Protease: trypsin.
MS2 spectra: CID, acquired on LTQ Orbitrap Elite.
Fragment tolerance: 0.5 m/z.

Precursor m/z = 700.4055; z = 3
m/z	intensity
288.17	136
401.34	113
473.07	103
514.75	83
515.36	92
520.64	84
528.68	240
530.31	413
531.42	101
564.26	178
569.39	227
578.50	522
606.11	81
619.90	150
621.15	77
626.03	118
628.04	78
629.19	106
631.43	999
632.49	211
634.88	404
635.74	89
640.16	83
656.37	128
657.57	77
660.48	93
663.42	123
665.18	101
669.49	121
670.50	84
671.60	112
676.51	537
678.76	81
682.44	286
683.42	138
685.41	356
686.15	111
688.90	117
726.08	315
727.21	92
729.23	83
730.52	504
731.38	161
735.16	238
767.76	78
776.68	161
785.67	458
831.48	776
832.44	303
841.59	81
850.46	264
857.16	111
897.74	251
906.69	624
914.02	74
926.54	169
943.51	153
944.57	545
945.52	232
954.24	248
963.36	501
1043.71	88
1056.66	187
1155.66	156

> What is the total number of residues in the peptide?
Peptide length = 19 residues.

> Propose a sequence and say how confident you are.
- LREGVTATDLVLTVTELLR (0.99)

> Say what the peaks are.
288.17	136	y2
401.34	113	y3
473.07	103	unassigned
514.75	83	unassigned
515.36	92	unassigned
520.64	84	unassigned
528.68	240	unassigned
530.31	413	y4
531.42	101	y4 13C
564.26	178	unassigned
569.39	227	b11-H2O++
578.50	522	b11++
606.11	81	unassigned
619.90	150	unassigned
621.15	77	unassigned
626.03	118	b12-H2O++
628.04	78	unassigned
629.19	106	unassigned
631.43	999	y5
632.49	211	y5 13C
634.88	404	b12++
635.74	89	unassigned
640.16	83	unassigned
656.37	128	b6
657.57	77	unassigned
660.48	93	unassigned
663.42	123	unassigned
665.18	101	unassigned
669.49	121	unassigned
670.50	84	unassigned
671.60	112	unassigned
676.51	537	b13-H2O++
678.76	81	unassigned
682.44	286	unassigned
683.42	138	unassigned
685.41	356	b13++
686.15	111	unassigned
688.90	117	unassigned
726.08	315	b14-H2O++
727.21	92	unassigned
729.23	83	unassigned
730.52	504	y6
731.38	161	y6 13C
735.16	238	b14++
767.76	78	unassigned
776.68	161	b15-H2O++
785.67	458	b15++
831.48	776	y7
832.44	303	y7 13C
841.59	81	unassigned
850.46	264	b16++
857.16	111	unassigned
897.74	251	b17-H2O++
906.69	624	b17++
914.02	74	unassigned
926.54	169	y8-H2O
943.51	153	b9
944.57	545	y8
945.52	232	y8 13C
954.24	248	b18-H2O++
963.36	501	b18++
1043.71	88	y9
1056.66	187	b10
1155.66	156	b11

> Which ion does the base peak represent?
The peak at m/z 631.43 comes from y5, that is, the last 5 residues (TELLR), charge 1+.

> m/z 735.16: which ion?
m/z 735.16 corresponds to b14++, i.e. the first 14 residues (LREGVTATDLVLTV), charge 2+.

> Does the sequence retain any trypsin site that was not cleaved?
1, after R2.

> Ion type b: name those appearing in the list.
b6, b9, b10, b11, b12, b13, b14, b15, b16, b17 and b18.